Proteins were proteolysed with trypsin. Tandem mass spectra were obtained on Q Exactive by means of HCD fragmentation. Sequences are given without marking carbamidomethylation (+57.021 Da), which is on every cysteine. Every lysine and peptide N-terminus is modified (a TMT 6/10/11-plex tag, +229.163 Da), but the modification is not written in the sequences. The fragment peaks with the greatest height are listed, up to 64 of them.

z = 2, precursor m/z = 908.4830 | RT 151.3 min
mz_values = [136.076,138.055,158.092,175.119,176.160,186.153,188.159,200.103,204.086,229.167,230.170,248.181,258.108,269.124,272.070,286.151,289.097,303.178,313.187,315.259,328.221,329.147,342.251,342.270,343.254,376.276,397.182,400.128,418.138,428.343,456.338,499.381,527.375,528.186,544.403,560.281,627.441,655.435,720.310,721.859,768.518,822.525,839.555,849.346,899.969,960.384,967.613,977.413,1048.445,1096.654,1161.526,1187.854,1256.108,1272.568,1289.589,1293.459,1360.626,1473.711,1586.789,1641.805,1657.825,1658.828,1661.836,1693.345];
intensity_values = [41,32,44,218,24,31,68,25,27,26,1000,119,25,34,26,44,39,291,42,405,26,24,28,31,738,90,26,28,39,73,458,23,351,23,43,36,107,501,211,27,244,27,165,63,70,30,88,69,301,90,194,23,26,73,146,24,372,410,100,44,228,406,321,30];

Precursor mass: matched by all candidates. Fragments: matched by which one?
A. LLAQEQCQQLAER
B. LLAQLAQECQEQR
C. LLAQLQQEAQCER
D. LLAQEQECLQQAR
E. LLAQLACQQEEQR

Answer: B

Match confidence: near certain
Fragment annotation: 230.170 cleaved tag, 343.254 b1, 655.435 b4, 456.338 b2, 1473.711 y12, 315.259 a1, 1360.626 y11, 527.375 b3, 1048.445 y8, 303.178 y2, 768.518 b5, 175.119 y1, 720.310 y5, 1161.526 y9, 839.555 b6, 1289.589 y10, 627.441 a4, 1096.654 b8, 967.613 b7, 428.343 a2, 1272.568 y10-NH3, 899.969 prec-NH3++, 977.413 y7, 849.346 y6, 158.092 y1-NH3, 286.151 y2-NH3, 313.187 int LAQ, 418.138 int QEC, 289.097 int CQ, 560.281 y4, 960.384 y7-NH3, 400.128 int QEC-H2O, 822.525 b6-NH3, 258.108 int QE, 200.103 int AQ, 329.147 int AQE, 499.381 a3